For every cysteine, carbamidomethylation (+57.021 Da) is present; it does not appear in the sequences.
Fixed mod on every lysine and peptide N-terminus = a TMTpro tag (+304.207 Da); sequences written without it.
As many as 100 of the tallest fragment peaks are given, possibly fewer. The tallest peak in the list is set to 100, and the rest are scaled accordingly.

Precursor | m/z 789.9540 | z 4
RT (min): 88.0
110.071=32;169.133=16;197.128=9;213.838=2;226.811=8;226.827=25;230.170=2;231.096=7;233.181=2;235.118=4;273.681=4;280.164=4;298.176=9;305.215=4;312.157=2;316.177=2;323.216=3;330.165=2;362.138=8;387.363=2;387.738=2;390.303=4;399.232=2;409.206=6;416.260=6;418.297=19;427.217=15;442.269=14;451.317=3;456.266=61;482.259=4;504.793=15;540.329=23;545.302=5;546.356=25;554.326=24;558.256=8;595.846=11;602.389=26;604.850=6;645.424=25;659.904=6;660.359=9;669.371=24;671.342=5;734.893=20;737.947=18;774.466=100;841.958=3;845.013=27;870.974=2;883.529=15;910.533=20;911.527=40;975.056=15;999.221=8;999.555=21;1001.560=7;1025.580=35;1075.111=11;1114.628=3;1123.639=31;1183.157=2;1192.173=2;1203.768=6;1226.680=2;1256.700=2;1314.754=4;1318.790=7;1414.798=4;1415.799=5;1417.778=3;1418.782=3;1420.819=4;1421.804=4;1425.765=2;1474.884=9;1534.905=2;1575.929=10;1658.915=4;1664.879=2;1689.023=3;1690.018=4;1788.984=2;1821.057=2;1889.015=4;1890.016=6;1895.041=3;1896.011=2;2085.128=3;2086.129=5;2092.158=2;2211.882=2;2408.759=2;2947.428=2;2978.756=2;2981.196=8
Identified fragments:
416.260	y3
545.302	y4
1203.768	y7
602.389	y7++
1318.790	y8
659.904	y8++
1474.884	y10
737.947	y10++
1575.929	y11
1689.023	y12
845.013	y12++
910.533	y13++
975.056	y14++
1025.580	y15++
1075.111	y16++
1123.639	y17++
1192.173	y18++
1256.700	y19++
418.297	b1
546.356	b2
645.424	b3
774.466	b4
911.527	b5
456.266	b5++
504.793	b6++
554.326	b7++
604.850	b8++
669.371	b9++
734.893	b10++
841.958	b12++
399.232	y3-NH3
1114.628	y17-H2O++
1183.157	y18-H2O++
595.846	b8-H2O++
660.359	b9-H2O++
390.303	a1
883.529	a5
169.133	int(PV-CO)
197.128	int(PV)
231.096	int(TE)
235.118	int(HP)
280.164	int(PVT-H2O)
298.176	int(PVT)
312.157	int(VTE-H2O)
330.165	int(VTE)
362.138	int(TEM)
427.217	int(PVTE)
558.256	int(PVTEM)
671.342	int(PVTEMI)
110.071	immonium H
305.215	whole tag
1690.018	y12 M+1
Top hit: IQVEHPVTEMITGVDLIKEQLR (confidence 0.99)
Mods: only the fixed ones
Chemical formula: C128[13C]14H240N32[15N]4O41S
Calculated mass: 3155.7874 Da
Bonds covered: 16 of 21
Stretches of unproven order: G13-V14, L16-K18, Q20-R22

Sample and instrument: Protease for the digest: trypsin. Mass spectrometer used: Orbitrap Fusion Lumos.